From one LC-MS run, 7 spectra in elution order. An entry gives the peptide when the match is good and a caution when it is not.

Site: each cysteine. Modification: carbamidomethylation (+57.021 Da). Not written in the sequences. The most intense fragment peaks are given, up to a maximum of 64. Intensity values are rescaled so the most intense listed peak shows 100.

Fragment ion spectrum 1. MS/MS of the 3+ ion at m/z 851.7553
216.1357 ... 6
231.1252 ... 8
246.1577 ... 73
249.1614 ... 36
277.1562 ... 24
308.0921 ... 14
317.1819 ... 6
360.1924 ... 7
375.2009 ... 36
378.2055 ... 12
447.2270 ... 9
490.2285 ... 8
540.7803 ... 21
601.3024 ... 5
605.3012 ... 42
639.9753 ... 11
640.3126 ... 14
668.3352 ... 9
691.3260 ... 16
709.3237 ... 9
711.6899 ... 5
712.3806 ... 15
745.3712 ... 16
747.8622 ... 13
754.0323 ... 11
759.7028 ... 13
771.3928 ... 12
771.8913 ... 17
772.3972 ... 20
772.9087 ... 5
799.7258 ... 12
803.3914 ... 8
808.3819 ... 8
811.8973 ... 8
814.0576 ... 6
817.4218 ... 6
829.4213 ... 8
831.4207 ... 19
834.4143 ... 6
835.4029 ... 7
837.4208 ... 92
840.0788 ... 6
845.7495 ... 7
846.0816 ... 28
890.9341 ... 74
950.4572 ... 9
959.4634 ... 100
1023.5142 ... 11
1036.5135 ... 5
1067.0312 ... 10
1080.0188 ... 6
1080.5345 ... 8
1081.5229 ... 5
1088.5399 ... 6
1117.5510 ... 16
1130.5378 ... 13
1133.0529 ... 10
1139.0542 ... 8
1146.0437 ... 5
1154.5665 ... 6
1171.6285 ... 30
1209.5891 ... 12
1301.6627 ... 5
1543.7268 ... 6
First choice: IYTSK[Carbamyl]HSAQIGDESFSIRDEAR
Confidence: high, 90%
Modifications: carbamylation on K5 | Neutral mass: 2552.244 Da
Ion assignments:
246.1577,y2
375.2009,y3
490.2285,y4
540.7803,y9++
1209.5891,y10
605.3012,y10++
691.3260,y12++
747.8622,y13++
811.8973,y14++
890.9341,y16++
959.4634,y17++
1088.5399,y19++
1139.0542,y20++
759.7028,y20+++
814.0576,y21+++
277.1562,b2
378.2055,b3
829.4213,y7-NH3
803.3914,y14-NH3++
950.4572,y17-H2O++
1080.0188,y19-NH3++
1130.5378,y20-NH3++
360.1924,b3-H2O
447.2270,b4-H2O
1543.7268,b14-NH3
1023.5142,b18-H2O++
1081.5229,b19-NH3++
1146.0437,b20-NH3++
249.1614,a2
845.7495,p-H2O+++
846.0816,p-NH3+++

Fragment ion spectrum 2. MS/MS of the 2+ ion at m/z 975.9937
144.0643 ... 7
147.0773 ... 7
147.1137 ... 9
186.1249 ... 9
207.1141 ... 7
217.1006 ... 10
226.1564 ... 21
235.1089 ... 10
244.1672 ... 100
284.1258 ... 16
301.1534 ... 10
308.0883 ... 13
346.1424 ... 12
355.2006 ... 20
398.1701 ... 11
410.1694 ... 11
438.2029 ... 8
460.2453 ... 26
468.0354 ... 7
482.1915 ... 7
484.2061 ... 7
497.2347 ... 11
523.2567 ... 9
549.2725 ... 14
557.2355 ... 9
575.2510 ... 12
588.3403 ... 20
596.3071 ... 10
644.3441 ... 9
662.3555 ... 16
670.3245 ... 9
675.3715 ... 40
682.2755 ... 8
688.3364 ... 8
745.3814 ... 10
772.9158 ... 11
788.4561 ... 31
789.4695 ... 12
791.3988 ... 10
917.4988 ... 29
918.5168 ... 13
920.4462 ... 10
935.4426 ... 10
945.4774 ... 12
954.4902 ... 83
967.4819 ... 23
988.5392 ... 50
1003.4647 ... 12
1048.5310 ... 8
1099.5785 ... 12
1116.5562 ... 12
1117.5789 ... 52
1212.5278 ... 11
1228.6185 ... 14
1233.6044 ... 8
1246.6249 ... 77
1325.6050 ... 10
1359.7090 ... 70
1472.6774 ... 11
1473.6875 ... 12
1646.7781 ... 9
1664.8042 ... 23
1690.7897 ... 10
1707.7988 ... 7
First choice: FSEGK[Carbamyl]LEEAELSKSEPK
Confidence: high, 90%
Modifications: carbamylation on K5 | Neutral mass: 1949.973 Da
Ion assignments:
147.1137,y1
244.1672,y2
460.2453,y4
588.3403,y5
675.3715,y6
788.4561,y7
917.4988,y8
988.5392,y9
1117.5789,y10
1246.6249,y11
1359.7090,y12
235.1089,b2
226.1564,y2-H2O
355.2006,y3-H2O
1099.5785,y10-H2O
1228.6185,y11-H2O
217.1006,b2-H2O
346.1424,b3-H2O
575.2510,b5-NH3
688.3364,b6-NH3
1690.7897,b15-NH3
207.1141,a2
967.4819,p-NH3++

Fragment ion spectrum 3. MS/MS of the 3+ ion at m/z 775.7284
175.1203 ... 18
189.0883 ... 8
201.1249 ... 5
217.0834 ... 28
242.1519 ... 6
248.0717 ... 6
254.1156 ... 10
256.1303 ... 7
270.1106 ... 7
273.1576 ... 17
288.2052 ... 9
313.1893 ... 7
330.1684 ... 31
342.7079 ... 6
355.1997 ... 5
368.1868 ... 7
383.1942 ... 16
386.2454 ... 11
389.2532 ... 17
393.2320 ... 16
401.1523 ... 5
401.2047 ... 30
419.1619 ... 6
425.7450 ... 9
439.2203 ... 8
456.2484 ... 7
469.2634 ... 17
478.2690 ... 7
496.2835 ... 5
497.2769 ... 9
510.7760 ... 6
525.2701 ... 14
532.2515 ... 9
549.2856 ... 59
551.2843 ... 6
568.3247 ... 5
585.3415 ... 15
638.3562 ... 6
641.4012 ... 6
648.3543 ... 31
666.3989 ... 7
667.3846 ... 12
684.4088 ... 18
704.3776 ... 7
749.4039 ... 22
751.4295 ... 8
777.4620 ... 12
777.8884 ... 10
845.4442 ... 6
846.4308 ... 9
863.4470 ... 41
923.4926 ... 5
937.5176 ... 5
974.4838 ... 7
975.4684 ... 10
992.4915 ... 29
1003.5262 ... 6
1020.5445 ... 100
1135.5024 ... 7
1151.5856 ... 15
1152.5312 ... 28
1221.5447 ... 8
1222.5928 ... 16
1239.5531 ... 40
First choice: TK[Carbamyl]LQAVTTSLSCENTVCTLR
Confidence: low, 60%
Other contenders: [Carbamyl]-TKLQAVTTSLSCENTVCTLR, very low, 25%
Neutral mass: 2324.163 Da
Ion assignments (top candidate):
175.1203,y1
288.2052,y2
389.2532,y3
549.2856,y4
648.3543,y5
749.4039,y6
863.4470,y7
992.4915,y8
1152.5312,y9
1239.5531,y10
273.1576,b2
386.2454,b3
585.3415,b5
684.4088,b6
342.7079,b6++
393.2320,b7++
845.4442,y7-H2O
974.4838,y8-H2O
975.4684,y8-NH3
1135.5024,y9-NH3
1221.5447,y10-H2O
256.1303,b2-NH3
497.2769,b4-NH3
666.3989,b6-H2O
667.3846,b6-NH3
478.2690,b9-H2O++
189.0883,internal TS
201.1249,internal VT
242.1519,internal LQ
248.0717,internal SC
313.1893,internal LQA

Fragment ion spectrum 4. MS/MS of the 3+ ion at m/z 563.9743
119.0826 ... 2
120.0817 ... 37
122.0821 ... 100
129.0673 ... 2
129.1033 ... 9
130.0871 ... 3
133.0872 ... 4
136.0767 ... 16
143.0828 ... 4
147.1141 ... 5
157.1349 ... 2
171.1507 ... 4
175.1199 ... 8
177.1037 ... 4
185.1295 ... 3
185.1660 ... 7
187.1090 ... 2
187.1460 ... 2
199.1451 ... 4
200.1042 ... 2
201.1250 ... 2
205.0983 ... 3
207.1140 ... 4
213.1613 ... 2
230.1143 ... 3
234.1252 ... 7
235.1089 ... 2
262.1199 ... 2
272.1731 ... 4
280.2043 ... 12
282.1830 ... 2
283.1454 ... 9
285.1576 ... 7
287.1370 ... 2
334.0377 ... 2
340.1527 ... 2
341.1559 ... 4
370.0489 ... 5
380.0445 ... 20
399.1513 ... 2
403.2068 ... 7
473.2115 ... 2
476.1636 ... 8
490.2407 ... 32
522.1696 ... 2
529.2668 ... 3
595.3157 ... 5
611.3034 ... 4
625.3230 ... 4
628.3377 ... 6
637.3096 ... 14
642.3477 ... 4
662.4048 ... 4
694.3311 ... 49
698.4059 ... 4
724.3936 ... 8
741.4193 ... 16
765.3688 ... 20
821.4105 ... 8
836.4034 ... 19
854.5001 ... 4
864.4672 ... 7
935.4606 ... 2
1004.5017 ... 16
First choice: LVDK[Carbamyl]ELIAAGFSNNR
Confidence: moderate, 75%
Other contenders: [Carbamyl]-LVDKELIAAGFSNNR, very low, 15%
Neutral mass: 1688.901 Da
Ion assignments (top candidate):
175.1199,y1
403.2068,y3
490.2407,y4
637.3096,y5
694.3311,y6
765.3688,y7
836.4034,y8
213.1613,b2
628.3377,b5
741.4193,b6
854.5001,b7
473.2115,y4-NH3
611.3034,b5-NH3
724.3936,b6-NH3
185.1660,a2
129.0673,internal AG
143.0828,internal AA
157.1349,internal IA-CO
177.1037,internal GF-CO
185.1295,internal IA
200.1042,internal AAG
205.0983,internal GF
207.1140,internal FS-CO
235.1089,internal FS
287.1370,internal DK[Carbamyl]
529.2668,internal DK[Carbamyl]EL
120.0817,immonium F

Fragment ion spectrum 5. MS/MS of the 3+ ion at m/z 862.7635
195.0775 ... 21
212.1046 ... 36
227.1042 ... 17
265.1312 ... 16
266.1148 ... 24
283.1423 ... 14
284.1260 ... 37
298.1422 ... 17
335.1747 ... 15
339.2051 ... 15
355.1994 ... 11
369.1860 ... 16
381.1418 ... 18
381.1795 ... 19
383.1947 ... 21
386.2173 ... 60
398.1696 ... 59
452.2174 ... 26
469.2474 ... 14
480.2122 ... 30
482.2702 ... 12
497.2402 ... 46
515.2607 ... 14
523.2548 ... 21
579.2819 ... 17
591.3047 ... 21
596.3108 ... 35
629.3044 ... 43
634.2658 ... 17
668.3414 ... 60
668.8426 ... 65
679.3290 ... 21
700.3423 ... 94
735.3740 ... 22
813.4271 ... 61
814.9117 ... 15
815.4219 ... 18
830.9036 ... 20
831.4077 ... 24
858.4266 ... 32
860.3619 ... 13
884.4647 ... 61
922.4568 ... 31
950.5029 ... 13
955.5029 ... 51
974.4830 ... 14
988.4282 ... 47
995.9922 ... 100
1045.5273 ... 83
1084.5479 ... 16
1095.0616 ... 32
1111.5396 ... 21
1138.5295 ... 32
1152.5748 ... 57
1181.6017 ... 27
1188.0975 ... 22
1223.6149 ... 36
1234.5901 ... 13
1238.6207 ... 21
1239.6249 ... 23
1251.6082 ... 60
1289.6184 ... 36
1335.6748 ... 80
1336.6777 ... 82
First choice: no confident match
Neutral mass: 2585.269 Da

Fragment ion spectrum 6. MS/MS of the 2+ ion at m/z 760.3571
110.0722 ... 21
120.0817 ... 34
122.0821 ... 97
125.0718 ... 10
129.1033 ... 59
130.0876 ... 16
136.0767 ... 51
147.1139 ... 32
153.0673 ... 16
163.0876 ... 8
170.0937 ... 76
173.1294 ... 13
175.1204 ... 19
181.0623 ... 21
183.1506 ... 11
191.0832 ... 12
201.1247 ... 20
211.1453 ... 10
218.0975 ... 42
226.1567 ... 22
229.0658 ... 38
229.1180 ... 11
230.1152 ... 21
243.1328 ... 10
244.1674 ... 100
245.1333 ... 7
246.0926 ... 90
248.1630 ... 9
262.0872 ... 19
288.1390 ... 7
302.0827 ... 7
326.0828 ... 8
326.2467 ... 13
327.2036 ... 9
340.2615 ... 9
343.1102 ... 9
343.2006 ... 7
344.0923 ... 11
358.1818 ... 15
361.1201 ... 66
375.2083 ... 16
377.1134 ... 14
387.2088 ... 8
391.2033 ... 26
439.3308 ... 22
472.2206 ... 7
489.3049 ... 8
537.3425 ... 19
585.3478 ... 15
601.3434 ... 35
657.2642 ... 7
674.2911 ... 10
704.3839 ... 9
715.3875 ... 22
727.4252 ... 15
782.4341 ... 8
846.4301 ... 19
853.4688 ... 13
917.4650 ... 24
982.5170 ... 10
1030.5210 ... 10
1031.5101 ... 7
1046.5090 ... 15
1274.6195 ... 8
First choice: NMDLEAMNPIM[Oxidation]PK
Confidence: high, 90%
Other contenders: NMDLEAM[Oxidation]NPIMPK, very low, 10%
Modifications: oxidation on M11 | Neutral mass: 1518.700 Da | Specificity: one end was not made by the enzyme
Ion assignments (top candidate):
147.1139,y1
244.1674,y2
391.2033,y3
601.3434,y5
715.3875,y6
846.4301,y7
917.4650,y8
1046.5090,y9
1274.6195,y11
246.0926,b2
361.1201,b3
674.2911,b6
129.1033,y1-H2O
130.0876,y1-NH3
226.1567,y2-H2O
327.2036,y3-CH4SO
537.3425,y5-CH4SO
782.4341,y7-CH4SO
853.4688,y8-CH4SO
982.5170,y9-CH4SO
229.0658,b2-NH3
343.1102,b3-H2O
344.0923,b3-NH3
657.2642,b6-NH3
218.0975,a2
183.1506,internal PI-CO
201.1247,internal DL-CO
211.1453,internal PI
229.1180,internal DL
358.1818,internal PIM[Oxidation]

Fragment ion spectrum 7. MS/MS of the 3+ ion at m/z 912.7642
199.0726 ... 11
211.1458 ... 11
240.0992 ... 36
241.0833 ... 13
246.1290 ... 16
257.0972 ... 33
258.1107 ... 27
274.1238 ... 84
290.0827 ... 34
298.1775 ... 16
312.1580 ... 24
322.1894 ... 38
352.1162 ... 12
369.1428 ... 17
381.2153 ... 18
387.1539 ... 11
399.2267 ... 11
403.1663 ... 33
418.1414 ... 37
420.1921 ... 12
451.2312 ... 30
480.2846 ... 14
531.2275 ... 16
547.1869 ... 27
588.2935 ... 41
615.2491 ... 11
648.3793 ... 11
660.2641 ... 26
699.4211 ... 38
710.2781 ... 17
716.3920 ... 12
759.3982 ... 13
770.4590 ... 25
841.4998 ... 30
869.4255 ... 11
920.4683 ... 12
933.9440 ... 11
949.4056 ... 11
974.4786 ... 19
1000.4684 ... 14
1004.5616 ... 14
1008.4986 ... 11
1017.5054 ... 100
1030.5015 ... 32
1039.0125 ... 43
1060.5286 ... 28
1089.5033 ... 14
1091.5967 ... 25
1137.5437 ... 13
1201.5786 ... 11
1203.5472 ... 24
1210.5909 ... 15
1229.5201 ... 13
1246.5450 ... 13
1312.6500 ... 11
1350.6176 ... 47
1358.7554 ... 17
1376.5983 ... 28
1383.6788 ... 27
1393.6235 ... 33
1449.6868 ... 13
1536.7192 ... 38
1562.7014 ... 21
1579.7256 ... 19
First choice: no reliable match
Neutral mass: 2735.271 Da

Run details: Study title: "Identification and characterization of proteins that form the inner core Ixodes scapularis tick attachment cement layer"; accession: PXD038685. The study covers Ixodes scapularis and Oryctolagus cuniculus. The study identifies proteins forming the inner core layer of Ixodes scapularis attachment cement, aiming to find targets whose disruption would prevent tick feeding. Cement was isolated by laser-capture microdissection from cryosections of rabbit skin biopsies at sites where adult female ticks had been attached for 6 h or 24 h, and proteins were identified by LC-MS/MS, with unfed tick mouthparts used for comparison. Laser-captured cement from skin cryosections extracted in urea buffer, reduced (TCEP), alkylated (iodoacetamide), trypsin-digested in solution; nanoflow reversed-phase C18 LC-MS/MS on Easy NanoLC II with Q Exactive, searched against tick and rabbit proteins. Experimental condition: extract: urea protein extract, trypsin digest. Protease: trypsin. The experiment used Q Exactive HF as its mass spectrometer.